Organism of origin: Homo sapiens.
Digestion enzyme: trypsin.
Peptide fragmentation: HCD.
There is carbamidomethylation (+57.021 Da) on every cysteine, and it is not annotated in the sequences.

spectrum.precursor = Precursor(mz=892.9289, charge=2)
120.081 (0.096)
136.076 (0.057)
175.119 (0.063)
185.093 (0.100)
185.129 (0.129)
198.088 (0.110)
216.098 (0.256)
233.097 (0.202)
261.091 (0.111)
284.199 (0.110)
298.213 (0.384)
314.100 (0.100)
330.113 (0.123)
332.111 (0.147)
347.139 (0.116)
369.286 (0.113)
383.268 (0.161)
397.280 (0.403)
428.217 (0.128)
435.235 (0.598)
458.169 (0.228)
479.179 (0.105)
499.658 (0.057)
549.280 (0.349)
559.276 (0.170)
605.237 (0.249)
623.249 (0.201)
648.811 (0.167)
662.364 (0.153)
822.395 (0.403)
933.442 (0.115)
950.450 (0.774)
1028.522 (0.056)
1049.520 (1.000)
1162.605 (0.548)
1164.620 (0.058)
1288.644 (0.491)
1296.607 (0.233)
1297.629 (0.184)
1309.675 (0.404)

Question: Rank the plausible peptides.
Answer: EMSQFIVQCLNPYR
Certainty: very high
Other candidates: -

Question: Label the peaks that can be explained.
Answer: 120.08 immonium F, 136.08 immonium Y, 175.12 y1, 198.09 internal SQ-H2O, 216.10 internal SQ, 233.10 a2, 261.09 b2, 330.11 b3-H2O, 347.14 internal MSQ, 435.24 y3, 458.17 b4-H2O, 549.28 y4, 605.24 b5-H2O, 623.25 b5, 662.36 y5, 822.40 y6, 950.45 y7, 1049.52 y8, 1162.61 y9, 1309.68 y10

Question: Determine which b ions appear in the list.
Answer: b2 and b5.

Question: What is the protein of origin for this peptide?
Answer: Histone-lysine N-methyltransferase SETD2 (SETD2, Q9BYW2), residues 2477 to 2490.

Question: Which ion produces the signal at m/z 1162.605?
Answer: m/z 1162.605 represents y9, namely the last 9 residues (IVQCLNPYR), charge 1+.